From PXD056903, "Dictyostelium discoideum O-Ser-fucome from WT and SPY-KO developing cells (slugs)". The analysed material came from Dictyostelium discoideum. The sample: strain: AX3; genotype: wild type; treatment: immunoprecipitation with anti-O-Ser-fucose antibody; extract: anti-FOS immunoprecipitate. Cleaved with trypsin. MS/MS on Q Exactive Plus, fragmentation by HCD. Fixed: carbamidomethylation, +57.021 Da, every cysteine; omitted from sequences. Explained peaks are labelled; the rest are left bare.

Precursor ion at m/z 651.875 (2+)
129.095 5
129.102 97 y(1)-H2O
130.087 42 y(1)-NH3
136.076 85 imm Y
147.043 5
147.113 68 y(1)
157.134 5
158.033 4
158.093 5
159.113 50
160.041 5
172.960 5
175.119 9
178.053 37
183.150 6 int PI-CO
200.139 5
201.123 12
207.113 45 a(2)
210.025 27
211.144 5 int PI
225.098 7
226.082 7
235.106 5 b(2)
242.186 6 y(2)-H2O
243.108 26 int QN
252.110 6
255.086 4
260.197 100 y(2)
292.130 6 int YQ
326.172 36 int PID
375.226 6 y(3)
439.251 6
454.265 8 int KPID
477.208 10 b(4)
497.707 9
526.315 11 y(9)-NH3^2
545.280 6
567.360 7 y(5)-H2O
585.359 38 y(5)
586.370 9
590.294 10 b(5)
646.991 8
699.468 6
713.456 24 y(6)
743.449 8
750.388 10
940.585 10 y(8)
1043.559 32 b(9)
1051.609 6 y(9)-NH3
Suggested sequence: AYQNIKPIDIK
Probability correct: 99%
Alternative assignments: none in contention
Theoretical neutral mass: 1301.7343 Da
Bond coverage: 8 of 10
Precursor neutral mass: 1301.735 Da
Order taken from the database: A1-Y2, P7-I8